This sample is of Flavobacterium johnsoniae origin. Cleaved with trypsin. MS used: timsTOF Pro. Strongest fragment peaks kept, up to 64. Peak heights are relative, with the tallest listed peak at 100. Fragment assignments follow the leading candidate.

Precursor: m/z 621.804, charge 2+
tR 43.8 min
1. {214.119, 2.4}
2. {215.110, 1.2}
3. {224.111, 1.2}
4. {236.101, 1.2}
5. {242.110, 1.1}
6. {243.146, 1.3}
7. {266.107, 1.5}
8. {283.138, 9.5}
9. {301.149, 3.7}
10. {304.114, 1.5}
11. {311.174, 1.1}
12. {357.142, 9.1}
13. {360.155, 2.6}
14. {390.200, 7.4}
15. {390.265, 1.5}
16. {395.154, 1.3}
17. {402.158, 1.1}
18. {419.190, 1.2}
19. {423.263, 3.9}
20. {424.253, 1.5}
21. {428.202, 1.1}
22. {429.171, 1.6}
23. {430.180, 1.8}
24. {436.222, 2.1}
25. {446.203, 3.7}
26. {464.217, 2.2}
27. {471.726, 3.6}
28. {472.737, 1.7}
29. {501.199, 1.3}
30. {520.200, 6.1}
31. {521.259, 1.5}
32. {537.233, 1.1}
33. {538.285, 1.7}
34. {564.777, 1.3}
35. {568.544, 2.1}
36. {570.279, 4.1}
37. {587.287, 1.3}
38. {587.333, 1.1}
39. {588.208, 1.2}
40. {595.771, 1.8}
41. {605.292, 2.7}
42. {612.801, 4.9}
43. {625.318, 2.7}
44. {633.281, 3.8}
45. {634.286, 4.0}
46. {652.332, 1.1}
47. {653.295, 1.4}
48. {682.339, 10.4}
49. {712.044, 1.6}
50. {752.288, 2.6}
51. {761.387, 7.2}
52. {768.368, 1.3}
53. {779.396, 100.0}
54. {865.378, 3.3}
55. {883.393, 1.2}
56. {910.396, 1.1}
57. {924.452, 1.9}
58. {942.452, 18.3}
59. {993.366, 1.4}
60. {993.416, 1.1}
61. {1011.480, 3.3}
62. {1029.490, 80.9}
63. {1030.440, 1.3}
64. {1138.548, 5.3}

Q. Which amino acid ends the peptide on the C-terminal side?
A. Lysine (K)

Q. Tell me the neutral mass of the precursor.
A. 1241.593 Da, found by subtracting 1.00728 from the m/z and multiplying the difference by 2.

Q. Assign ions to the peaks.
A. {"y3 +YIK": 423.263, "y4 +D": 538.285, "y5 +S": 625.318, "y6 +G": 682.339, "y7 +P": 779.396, "y7++": 390.200, "y8 +Y": 942.452, "y8++": 471.726, "y9 +S": 1029.490, "y10++ +V": 564.777, "b2 +NV": 214.119, "b3 +S": 301.149, "b4 +Y": 464.217, "y4-NH3": 521.259, "y7-H2O": 761.387, "y8-H2O": 924.452, "y9-H2O": 1011.480, "b3-H2O": 283.138, "b4-H2O": 446.203, "a4": 436.222, "precursor-H2O++": 612.801, "internal PGSD": 357.142, "internal PGSDY": 520.200}

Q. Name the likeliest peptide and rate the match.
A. NVSYPGSDYIK
Match confidence: very strong, 99%

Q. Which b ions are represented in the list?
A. b2, b3 and b4.

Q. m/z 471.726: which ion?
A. m/z 471.726 is identified as y8++, representing the last 8 residues (YPGSDYIK), charge 2+.

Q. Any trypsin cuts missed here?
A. There are none.

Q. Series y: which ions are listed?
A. y3, y4, y5, y6, y7, y8, y9 and y10.